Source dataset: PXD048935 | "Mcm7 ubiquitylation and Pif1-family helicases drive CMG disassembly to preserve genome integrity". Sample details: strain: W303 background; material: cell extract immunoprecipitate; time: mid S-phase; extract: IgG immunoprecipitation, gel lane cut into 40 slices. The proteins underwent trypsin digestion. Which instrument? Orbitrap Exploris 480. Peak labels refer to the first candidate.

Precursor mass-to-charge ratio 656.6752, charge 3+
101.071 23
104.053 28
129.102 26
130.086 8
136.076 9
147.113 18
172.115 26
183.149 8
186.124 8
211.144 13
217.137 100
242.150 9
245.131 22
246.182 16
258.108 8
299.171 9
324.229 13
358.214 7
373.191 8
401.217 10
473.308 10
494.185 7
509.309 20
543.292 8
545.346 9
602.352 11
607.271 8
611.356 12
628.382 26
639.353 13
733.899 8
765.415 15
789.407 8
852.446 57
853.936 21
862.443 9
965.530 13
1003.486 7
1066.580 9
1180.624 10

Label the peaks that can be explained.
y1 +K 147.113; y2 +V 246.182; y4 +NI 473.308; y5 +E 602.352; y6 +Y 765.415; y7 +S 852.446; y8 +L 965.530; y9 +T 1066.580; y10 +N 1180.624; y13²⁺ +TGK 733.899; y15²⁺ +QE 862.443; b2 +ML 245.131; b3 +Q 373.191; b9 1003.486; y1-H2O 129.102; y1-NH3 130.086; y14-H2O²⁺ 789.407; y15-NH3²⁺ 853.936; a2 217.137; internal-GK 186.124; internal-LQ 242.150; internal-QE 258.108; internal-TGKN 401.217; internal-SYEN 494.185; immonium Q 101.071; immonium M 104.053; immonium Y 136.076

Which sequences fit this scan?
1) MLQETGKNTLSYENIVK | confident

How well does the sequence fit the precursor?
Calculation gives m/z 656.6751, hence an error of +0.2 ppm.

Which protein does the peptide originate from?
DNA replication licensing factor MCM7 (MCM7, P38132), residues 751 to 767.

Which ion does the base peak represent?
m/z: 217.137 | Ion: a2 | Description: the first 2 residues (ML), charge 1+, minus CO

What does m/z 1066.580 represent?
It is y9 at m/z 1066.580: the last 9 residues (TLSYENIVK), charge 1+.